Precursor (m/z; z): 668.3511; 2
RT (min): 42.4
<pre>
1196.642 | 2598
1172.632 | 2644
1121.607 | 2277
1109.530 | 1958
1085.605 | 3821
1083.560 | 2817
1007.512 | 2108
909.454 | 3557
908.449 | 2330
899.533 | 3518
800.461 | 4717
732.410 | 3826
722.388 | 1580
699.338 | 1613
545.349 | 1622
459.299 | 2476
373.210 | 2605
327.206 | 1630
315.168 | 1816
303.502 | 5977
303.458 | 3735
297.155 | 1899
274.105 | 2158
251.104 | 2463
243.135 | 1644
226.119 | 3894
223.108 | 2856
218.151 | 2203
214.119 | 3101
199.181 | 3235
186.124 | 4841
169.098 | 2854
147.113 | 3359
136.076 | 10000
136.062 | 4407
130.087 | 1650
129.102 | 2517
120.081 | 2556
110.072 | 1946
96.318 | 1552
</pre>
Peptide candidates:
* YSGEVNNLLQAK - 0.99
Share of listed intensity explained: 37%; Cleavages seen: 7 of 11; Taxon: Drosophila melanogaster; Order not fixed by the main ion series: G3-E4, N6-L8, L9-Q10
What each peak is: y1-H2O (129.10), y1-NH3 (130.09), immonium Y (136.08), y1 (147.11), y2 (218.15), a2 (223.11), b2 (251.10), internal-SGE (274.11), y4 (459.30), y7 (800.46), y8 (899.53), y10 (1085.61), y11 (1172.63)

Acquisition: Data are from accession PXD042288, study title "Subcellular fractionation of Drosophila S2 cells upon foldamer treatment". Derived from Drosophila melanogaster. The sample: material: cultured cells; medium: Schneider's Drosophila medium; time: 48 h. enzyme=trypsin. Mass spectrometer: Q Exactive HF. Fragmentation method: HCD.